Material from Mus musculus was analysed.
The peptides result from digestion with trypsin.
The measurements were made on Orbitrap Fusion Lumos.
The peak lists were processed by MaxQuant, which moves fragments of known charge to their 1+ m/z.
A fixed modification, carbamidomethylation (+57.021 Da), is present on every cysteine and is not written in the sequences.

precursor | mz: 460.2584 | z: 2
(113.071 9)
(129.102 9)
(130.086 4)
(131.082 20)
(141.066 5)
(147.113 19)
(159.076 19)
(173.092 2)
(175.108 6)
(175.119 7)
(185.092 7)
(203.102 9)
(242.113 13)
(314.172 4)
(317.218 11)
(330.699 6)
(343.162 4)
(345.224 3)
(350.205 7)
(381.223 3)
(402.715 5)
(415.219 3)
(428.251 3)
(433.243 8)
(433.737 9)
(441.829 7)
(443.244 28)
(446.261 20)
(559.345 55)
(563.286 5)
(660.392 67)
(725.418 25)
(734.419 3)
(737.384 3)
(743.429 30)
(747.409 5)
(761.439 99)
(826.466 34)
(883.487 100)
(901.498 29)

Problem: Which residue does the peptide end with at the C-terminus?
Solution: Residue: lysine (K).

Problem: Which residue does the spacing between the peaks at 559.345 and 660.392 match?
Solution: A difference of 101.047 is observed; it matches threonine (T), residue mass 101.048.

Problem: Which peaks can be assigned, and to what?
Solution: {"y7": 761.439, "y6": 660.392, "y5": 559.345, "y7-H2O": 743.429, "a2": 131.082, "y4": 446.261, "y1": 147.113, "b2": 159.076, "b3-H2O": 242.113, "y3": 317.218, "y1-H2O": 129.102, "TT internal": 203.102, "TT-H2O internal": 185.092, "TT-CO internal": 175.108, "y6++": 330.699, "b2-H2O": 141.066, "b4-H2O": 343.162, "y1-NH3": 130.086, "IEA internal": 314.172, "y7++": 381.223, "y4-H2O": 428.251, "TIEA internal": 415.219}

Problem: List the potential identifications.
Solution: GTTTIEAVK - firm, 99%

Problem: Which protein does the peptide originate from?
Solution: Tropomyosin 3, related sequence 7 (Tpm3-rs7, D3Z2H9), residues 3 to 11 (shared; other genes: 1).